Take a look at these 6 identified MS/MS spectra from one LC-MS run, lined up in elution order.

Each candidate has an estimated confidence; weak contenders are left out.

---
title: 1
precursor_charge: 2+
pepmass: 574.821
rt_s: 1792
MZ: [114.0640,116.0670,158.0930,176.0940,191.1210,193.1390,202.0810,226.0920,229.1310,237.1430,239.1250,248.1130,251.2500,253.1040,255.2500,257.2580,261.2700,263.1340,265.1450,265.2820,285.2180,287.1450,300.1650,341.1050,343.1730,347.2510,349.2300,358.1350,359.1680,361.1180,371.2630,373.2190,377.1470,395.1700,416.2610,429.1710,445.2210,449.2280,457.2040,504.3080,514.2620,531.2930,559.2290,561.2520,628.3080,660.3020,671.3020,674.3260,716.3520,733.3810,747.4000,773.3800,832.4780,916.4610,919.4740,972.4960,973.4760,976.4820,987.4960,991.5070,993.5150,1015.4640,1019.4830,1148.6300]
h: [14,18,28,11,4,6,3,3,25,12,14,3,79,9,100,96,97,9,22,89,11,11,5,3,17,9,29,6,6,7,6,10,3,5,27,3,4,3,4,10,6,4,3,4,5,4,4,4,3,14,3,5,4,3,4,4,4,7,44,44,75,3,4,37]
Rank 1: [TMTpro]-AQNDVAAR (prob. 90%)
Peak annotations: y1-NH3 = 158.0930, y2-NH3 = 229.1310, y3-NH3 = 300.1650, y4 = 416.2610, b2 = 504.3080, y5-NH3 = 514.2620, y5 = 531.2930, y6-NH3 = 628.3080, b4-NH3 = 716.3520, b4 = 733.3810, y7 = 773.3800, precursor = 1148.6300

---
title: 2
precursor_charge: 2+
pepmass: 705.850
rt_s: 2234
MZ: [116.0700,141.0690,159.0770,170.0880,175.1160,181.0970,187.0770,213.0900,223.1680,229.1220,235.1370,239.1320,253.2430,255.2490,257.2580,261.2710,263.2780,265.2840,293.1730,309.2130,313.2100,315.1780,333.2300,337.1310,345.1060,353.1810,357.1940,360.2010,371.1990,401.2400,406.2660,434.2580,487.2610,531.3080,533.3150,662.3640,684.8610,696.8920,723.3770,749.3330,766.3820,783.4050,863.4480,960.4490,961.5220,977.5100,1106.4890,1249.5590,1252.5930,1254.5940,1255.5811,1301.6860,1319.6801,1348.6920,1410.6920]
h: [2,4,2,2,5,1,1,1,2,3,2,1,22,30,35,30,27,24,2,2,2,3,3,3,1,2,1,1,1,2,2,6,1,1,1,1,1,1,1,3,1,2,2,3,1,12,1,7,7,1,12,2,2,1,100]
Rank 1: [TMTpro]-EEVGTAC[Carbamidomethyl]GQR (prob. 90%)
Peak annotations: y1 = 175.1160, y3 = 360.2010, a1 = 406.2660, b1 = 434.2580, b3 = 662.3640, y7 = 749.3330, precursor = 1410.6920

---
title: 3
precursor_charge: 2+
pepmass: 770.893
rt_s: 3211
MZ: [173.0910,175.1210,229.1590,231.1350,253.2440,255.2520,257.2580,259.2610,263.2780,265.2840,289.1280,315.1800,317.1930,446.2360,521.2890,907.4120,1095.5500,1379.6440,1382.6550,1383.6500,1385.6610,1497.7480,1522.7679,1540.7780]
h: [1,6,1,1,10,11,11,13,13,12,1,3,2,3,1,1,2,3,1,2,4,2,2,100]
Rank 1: [TMTpro]-SELSGTTDEAAR (prob. 90%)
Peak annotations: y1 = 175.1210, y3 = 317.1930, y4 = 446.2360, b2 = 521.2890, y9 = 907.4120, b8 = 1095.5500, precursor = 1540.7780

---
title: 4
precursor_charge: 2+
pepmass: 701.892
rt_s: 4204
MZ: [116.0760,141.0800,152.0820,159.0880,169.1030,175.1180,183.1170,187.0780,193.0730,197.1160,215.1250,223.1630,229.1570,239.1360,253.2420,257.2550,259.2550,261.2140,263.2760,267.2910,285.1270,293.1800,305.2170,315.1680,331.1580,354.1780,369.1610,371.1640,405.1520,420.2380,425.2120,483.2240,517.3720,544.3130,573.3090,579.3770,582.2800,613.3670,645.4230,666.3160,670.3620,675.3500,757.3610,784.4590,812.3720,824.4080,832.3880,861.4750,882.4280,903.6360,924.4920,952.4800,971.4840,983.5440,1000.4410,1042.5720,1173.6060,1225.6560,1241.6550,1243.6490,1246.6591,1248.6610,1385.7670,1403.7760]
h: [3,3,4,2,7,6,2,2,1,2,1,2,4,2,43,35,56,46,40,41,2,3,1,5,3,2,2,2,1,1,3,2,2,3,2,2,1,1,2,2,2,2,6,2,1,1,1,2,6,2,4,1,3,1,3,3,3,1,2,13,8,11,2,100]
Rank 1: [TMTpro]-DEAGFQK[TMTpro] (prob. 90%)
Peak annotations: b1 = 420.2380, y2 = 579.3770, b5 = 824.4080, y6 = 983.5440

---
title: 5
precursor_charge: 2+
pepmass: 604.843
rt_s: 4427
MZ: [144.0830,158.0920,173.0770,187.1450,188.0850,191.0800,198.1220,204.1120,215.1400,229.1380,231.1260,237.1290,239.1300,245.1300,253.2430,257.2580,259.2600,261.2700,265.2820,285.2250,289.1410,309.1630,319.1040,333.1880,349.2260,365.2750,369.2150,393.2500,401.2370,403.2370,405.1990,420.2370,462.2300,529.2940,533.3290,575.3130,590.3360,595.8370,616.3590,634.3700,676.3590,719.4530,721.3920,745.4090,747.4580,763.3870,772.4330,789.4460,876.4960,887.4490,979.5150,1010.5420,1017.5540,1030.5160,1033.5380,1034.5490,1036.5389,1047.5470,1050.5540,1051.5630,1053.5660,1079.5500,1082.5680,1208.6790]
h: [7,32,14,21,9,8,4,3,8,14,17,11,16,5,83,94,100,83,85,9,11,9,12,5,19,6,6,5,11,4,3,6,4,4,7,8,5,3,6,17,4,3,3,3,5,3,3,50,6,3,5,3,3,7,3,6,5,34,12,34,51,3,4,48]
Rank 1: [TMTpro]-DITLEASR (prob. 99%)
Peak annotations: y1-NH3 = 158.0920, y3 = 333.1880, b1 = 420.2370, y4 = 462.2300, b2 = 533.3290, y5 = 575.3130, precursor-H2O^2 = 595.8370, b3-H2O = 616.3590, b3 = 634.3700, y6 = 676.3590, b4 = 747.4580, y7 = 789.4460, b5 = 876.4960, precursor = 1208.6790

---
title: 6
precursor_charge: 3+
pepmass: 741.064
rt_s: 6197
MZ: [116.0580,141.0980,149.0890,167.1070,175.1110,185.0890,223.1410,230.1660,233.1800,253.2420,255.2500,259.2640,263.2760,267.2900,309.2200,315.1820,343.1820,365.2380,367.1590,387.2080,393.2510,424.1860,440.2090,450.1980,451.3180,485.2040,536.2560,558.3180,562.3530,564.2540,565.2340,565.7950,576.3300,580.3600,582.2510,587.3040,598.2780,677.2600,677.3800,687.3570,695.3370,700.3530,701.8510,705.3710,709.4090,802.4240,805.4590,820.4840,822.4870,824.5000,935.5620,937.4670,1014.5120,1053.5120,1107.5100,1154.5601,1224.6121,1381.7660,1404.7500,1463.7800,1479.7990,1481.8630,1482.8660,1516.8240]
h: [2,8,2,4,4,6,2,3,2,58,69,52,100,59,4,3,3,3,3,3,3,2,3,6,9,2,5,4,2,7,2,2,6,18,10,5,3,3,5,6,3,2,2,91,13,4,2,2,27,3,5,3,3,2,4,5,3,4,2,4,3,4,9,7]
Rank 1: [TMTpro]-SPSEPPDGTNILEEK[TMTpro] (prob. 99%)
Peak annotations: int. PPDG = 367.1590, y1 = 451.3180, b3-H2O = 558.3180, y2-H2O = 562.3530, b3 = 576.3300, y2 = 580.3600, int. PPDGTN = 582.2510, int. PDGTNI = 598.2780, a4 = 677.3800, b4-H2O = 687.3570, b4 = 705.3710, y3 = 709.4090, b5 = 802.4240, y4-NH3 = 805.4590, y4 = 822.4870, y5 = 935.5620, b7 = 1014.5120, b8-H2O = 1053.5120, b9-H2O = 1154.5601, y11 = 1516.8240

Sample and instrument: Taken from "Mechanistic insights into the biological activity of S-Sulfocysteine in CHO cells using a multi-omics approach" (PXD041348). The sample was sourced from Cricetulus griseus. Conditions of this sample: run type: fraction series; strain: CHO-K1 GS; material: cells; extract: tryptic peptides, high pH reversed-phase fraction; fraction: fraction 1. The sample was digested using trypsin. For these measurements the instrument was timsTOF Pro.